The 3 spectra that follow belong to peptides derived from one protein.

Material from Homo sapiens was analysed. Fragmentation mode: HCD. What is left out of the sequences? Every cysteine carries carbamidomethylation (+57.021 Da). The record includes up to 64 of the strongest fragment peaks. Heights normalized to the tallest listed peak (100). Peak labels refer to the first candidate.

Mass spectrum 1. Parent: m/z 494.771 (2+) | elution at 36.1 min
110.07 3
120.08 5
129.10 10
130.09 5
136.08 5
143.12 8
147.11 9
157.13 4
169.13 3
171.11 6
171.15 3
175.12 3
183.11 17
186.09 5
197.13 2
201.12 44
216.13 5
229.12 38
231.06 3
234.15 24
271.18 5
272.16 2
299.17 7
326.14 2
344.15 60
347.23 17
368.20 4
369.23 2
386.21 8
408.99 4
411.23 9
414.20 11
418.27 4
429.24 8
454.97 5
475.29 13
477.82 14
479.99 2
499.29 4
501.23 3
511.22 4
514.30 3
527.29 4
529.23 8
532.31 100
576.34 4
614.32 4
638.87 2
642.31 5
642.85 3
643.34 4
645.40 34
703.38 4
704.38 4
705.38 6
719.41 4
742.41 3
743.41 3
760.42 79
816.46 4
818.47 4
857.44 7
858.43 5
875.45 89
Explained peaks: y1-H2O 129.10 | y1-NH3 130.09 | internal-IG-CO 143.12 | y1 147.11 | internal-IG 171.11 | internal-GGA 186.09 | a2 201.12 | y2-H2O 216.13 | b2 229.12 | internal-DD 231.06 | y2 234.15 | internal-ALS 272.16 | internal-IGGA 299.17 | b3-H2O 326.14 | b3 344.15 | y3 347.23 | y4 418.27 | y5 475.29 | y6-H2O 514.30 | y6 532.31 | a7 614.32 | b7 642.31 | y7 645.40 | y8-H2O 742.41 | y8 760.42 | y9-H2O 857.44 | y9 875.45
Interpretation: IDDIGGALSK, 0.99

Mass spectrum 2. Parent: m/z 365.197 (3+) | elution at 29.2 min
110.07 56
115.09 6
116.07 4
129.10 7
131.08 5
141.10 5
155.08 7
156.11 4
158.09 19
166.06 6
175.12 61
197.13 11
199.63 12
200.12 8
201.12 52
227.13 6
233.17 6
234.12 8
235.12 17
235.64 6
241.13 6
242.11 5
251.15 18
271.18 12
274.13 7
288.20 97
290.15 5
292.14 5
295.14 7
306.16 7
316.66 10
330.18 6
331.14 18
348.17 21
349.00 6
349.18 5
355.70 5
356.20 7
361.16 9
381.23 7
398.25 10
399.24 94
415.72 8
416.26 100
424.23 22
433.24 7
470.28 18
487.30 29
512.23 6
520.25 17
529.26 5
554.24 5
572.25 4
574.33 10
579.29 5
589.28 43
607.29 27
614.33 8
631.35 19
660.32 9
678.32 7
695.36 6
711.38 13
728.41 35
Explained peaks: immonium H 110.07 | internal-PG 155.08 | y1-NH3 158.09 | y1 175.12 | y3-NH3 2+ 200.12 | a2 201.12 | internal-HP 235.12 | y4-NH3 2+ 235.64 | internal-PGS 242.11 | internal-LH 251.15 | y2-NH3 271.18 | y2 288.20 | internal-HPG 292.14 | b6-H2O 2+ 295.14 | b3-H2O 348.17 | y7-H2O 2+ 355.70 | y7-NH3 2+ 356.20 | y3-H2O 398.25 | y3-NH3 399.24 | y3 416.26 | y8-H2O 2+ 424.23 | y8 2+ 433.24 | y4-NH3 470.28 | y4 487.30 | b5 520.25 | y5 574.33 | a6 579.29 | b6-H2O 589.28 | b6 607.29 | y6-NH3 614.33 | y6 631.35 | b7-H2O 660.32 | b7 678.32 | y7-NH3 711.38 | y7 728.41
Interpretation: DLHPGSAQLR, 0.99

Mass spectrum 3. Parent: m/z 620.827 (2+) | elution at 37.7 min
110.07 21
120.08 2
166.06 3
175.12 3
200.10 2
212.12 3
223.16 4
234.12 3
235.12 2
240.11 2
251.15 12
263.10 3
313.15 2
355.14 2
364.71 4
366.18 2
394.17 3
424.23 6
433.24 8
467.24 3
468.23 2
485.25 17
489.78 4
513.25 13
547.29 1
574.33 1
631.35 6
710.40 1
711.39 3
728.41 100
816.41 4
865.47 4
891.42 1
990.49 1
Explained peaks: immonium H 110.07 | immonium F 120.08 | y1 175.12 | internal-AQ 200.10 | internal-LH-CO 223.16 | internal-LH 251.15 | b2 263.10 | internal-PGSA 313.15 | y7 2+ 364.71 | internal-DLH 366.18 | y8-H2O 2+ 424.23 | y8 2+ 433.24 | b9-H2O 2+ 468.23 | a4 485.25 | y9 2+ 489.78 | b4 513.25 | y10 2+ 547.29 | y5 574.33 | y6 631.35 | y7-H2O 710.40 | y7-NH3 711.39 | y7 728.41 | y8 865.47
Interpretation: FDLHPGSAQLR, 0.99

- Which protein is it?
  Hemoglobin subunit zeta (HBZ, P02008).

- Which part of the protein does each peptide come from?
  FDLHPGSAQLR (47-57), DLHPGSAQLR (48-57), IDDIGGALSK (74-83).

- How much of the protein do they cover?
  The coverage comes to 21 of 142 residues, or 15%.